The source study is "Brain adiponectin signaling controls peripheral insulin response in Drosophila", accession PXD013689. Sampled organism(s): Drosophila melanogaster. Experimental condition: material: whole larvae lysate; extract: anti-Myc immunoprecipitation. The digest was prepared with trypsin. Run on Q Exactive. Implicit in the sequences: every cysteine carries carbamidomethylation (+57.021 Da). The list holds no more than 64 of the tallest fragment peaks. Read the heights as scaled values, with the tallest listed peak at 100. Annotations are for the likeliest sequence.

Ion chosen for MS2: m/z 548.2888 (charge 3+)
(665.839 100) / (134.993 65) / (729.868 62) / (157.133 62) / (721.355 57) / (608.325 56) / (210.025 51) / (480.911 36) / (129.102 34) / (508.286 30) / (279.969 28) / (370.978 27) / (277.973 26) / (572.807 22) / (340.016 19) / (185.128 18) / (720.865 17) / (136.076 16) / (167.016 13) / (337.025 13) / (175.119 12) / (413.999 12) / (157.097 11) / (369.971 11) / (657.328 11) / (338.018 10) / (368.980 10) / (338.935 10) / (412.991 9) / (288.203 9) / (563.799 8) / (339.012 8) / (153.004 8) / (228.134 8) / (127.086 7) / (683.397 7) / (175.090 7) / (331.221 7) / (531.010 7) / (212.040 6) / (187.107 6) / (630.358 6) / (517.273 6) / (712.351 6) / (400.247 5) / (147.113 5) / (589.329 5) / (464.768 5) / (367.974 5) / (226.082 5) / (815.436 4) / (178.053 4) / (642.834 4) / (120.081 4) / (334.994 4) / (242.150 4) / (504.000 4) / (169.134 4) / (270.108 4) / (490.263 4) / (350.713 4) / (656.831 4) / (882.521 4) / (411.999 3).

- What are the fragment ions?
  175.119 is y1; 331.221 is y2; 350.713 is y6++; 400.247 is y7++; 464.768 is y8++; 508.286 is y9++; 572.807 is y10++; 608.325 is y11++; 665.839 is y12++; 729.868 is y13++; 185.128 is b2; 683.397 is y6-NH3; 563.799 is y10-H2O++; 656.831 is y12-H2O++; 657.328 is y12-NH3++; 720.865 is y13-H2O++; 721.355 is y13-NH3++; 157.133 is a2; 228.134 is internal LN; 242.150 is internal LQ

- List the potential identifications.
  ALQN[Deamidated]AESEVAALNRR (confidence 0.99)

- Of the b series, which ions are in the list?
  b2.

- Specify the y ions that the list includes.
  y1, y2, y6, y7, y8, y9, y10, y11, y12 and y13.

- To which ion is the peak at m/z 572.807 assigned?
  The ion y10++ gives the peak at m/z 572.807; it corresponds to the last 10 residues (ESEVAALNRR), charge 2+.

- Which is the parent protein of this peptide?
  Tropomyosin-1, isoforms 33/34 (Tm1, P49455), residues 77 to 91; the same sequence is also encoded elsewhere (other genes: 2).